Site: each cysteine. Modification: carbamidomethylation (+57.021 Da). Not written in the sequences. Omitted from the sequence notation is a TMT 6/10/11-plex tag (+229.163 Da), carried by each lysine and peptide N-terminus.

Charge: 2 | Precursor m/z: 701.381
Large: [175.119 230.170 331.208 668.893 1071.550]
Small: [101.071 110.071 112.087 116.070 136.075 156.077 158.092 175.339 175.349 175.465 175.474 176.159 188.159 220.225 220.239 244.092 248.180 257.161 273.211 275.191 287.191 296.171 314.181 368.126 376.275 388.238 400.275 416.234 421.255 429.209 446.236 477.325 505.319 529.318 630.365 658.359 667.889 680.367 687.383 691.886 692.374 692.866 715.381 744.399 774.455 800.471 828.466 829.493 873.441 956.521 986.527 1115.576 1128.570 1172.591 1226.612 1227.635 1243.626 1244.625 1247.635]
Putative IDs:
1) GELEGLQDGVR, near certain
Backbone bonds with an ion: 10 of 10; Order not fixed by the main ion series: none
Peak labels: 101.071 [imm(Q)]; 112.087 [imm(R-17)]; 158.092 [y1-17]; 175.119 [y1]; 230.170 [tag ion]; 244.092 [int(QD)]; 257.161 [y2-17]; 287.191 [b1]; 314.181 [y3-17]; 331.208 [y3]; 388.238 [a2]; 416.234 [b2]; 429.209 [y4-17]; 446.236 [y4]; 529.318 [b3]; 630.365 [a4]; 658.359 [b4]; 687.383 [y6]; 692.374 [precursor-18^2]; 692.866 [precursor-17^2]; 715.381 [b5]; 744.399 [y7]; 800.471 [a6]; 828.466 [b6]; 873.441 [y8]; 956.521 [b7]; 986.527 [y9]; 1071.550 [b8]; 1115.576 [y10]; 1128.570 [b9]; 1227.635 [b10]

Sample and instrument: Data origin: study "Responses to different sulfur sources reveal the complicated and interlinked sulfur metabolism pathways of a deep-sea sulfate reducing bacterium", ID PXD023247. In terms of species, the sample is from Oceanidesulfovibrio marinus. Experimental condition: run type: fraction series; strain: CS1; material: cells. Proteolytic enzyme: trypsin. Spectra were recorded on Q Exactive Plus using HCD fragmentation.